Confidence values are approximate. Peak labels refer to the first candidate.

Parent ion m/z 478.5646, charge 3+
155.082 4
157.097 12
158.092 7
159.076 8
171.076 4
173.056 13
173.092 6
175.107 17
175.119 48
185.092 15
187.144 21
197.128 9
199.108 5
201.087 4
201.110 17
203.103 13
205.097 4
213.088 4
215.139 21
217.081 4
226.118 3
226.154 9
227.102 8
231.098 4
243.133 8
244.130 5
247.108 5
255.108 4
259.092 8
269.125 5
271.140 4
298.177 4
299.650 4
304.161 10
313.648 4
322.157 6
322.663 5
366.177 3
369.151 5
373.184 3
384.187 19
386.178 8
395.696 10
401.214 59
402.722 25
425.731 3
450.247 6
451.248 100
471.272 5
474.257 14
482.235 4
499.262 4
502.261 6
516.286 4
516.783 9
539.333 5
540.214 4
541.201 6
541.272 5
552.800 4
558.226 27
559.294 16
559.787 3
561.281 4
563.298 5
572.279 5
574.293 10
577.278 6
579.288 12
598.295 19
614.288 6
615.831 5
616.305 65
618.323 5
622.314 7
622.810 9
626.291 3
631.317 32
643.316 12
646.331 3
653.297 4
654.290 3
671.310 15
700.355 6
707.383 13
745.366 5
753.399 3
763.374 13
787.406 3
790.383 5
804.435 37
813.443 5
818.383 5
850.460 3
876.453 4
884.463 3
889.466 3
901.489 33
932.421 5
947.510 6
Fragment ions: [(175.119, "y1"), (304.161, "y2"), (401.214, "y3"), (201.110, "y3^2"), (502.261, "y4"), (616.305, "y6"), (763.374, "y7"), (876.453, "y8"), (516.783, "y9^2"), (574.293, "y10^2"), (631.317, "y11^2"), (173.056, "b2"), (558.226, "b5"), (671.310, "b6"), (818.383, "b7"), (932.421, "b9"), (158.092, "y1-NH3"), (384.187, "y3-NH3"), (541.272, "y5-H2O"), (271.140, "y5-H2O^2"), (598.295, "y6-H2O"), (299.650, "y6-H2O^2"), (745.366, "y7-H2O"), (373.184, "y7-H2O^2"), (622.314, "y11-H2O^2"), (622.810, "y11-NH3^2"), (540.214, "b5-H2O"), (541.201, "b5-NH3"), (653.297, "b6-H2O"), (654.290, "b6-NH3"), (643.316, "a6"), (790.383, "a7"), (159.076, "int GT"), (199.108, "int TP"), (205.097, "int FG"), (227.102, "int PE"), (386.178, "int NDR"), (499.262, "int NDRL")]
Proposed peptide: GDNDRLFGGTPER - 0.99
Intensity explained: 46%
Backbone bonds with an ion: 10 of 12
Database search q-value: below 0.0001
Protein match: Signal peptidase I (lepB, Q5LNK4)
Location: 91-103
Organism: Ruegeria pomeroyi
Probably co-isolated: TTLTDPPKEQFR, charge 3, m/z 478.25; its peaks: b2 203.103, y3 450.247, y4 579.288, y5 707.383, y6 804.435, y7 901.489

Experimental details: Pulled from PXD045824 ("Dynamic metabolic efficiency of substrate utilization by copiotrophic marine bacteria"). The study covers Alteromonas macleodii and Ruegeria pomeroyi DSS-3. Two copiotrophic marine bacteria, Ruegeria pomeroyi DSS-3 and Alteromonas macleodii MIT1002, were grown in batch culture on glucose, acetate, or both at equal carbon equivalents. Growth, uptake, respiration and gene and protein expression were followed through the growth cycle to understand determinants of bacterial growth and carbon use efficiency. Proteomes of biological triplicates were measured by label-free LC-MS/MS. Sample conditions: strain: DSS-3; material: cells; medium: glucose + acetate. Enzyme: trypsin. Run on Orbitrap Fusion.